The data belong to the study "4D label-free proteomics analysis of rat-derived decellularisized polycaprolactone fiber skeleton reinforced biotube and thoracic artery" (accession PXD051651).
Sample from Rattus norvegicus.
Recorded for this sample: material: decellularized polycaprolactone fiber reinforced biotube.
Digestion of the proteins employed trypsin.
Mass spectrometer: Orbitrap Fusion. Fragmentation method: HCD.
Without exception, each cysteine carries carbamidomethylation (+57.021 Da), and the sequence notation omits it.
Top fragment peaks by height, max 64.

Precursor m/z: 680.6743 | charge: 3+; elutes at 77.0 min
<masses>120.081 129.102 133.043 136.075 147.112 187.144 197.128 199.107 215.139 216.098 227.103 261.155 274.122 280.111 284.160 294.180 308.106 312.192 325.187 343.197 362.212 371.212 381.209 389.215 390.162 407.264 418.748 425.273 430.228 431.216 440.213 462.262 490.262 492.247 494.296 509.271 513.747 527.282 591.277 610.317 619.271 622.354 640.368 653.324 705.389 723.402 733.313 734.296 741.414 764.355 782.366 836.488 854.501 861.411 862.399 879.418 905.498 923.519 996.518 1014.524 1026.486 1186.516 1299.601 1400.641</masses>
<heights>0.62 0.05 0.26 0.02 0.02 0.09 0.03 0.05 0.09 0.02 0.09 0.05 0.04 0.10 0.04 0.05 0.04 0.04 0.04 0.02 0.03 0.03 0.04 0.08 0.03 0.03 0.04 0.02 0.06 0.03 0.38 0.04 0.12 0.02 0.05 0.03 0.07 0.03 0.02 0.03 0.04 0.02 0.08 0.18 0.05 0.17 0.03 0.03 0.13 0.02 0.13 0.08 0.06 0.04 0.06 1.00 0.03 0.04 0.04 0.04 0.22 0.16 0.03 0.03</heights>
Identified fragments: {"y1 +K": 147.112, "y2 +N": 261.155, "y4 +GA": 389.215, "y5 +T": 490.262, "y6 +Y": 653.324, "y7 +E": 782.366, "y8 +P": 879.418, "y8²⁺": 440.213, "y9 +F": 1026.486, "y9²⁺": 513.747, "y10 +C": 1186.516, "y11 +I": 1299.601, "y12 +T": 1400.641, "b2 +IT": 215.139, "b3 +Q": 343.197, "b4 +S": 430.228, "b5 +P": 527.282, "b6 +L": 640.368, "b7 +T": 741.414, "b8 +I": 854.501, "b9 +C": 1014.524, "y1-H2O": 129.102, "y7-H2O": 764.355, "y8-H2O": 861.411, "y8-NH3": 862.399, "b2-H2O": 197.128, "b3-H2O": 325.187, "b5-H2O": 509.271, "b6-H2O": 622.354, "b7-H2O": 723.402, "b8-H2O": 836.488, "b9-H2O": 996.518, "a2": 187.144, "int. PE-CO": 199.107, "int. QS": 216.098, "int. PE": 227.103, "int. IC": 274.122, "int. CF-CO": 280.111, "int. PLT-H2O": 294.180, "int. CF": 308.106, "int. PLT": 312.192, "int. PEY": 390.162, "int. PLTI": 425.273, "int. PEYTGA": 619.271, "immonium F": 120.081, "immonium C(cam)": 133.043, "immonium Y": 136.075}
Candidates, best first: {"ITQSPLTICFPEYTGANK": "99%"}
Mods: only the fixed ones; Formula: C91H142N22O29S; Theoretical neutral mass: 2039.0034 Da; Mass error: -1.1 ppm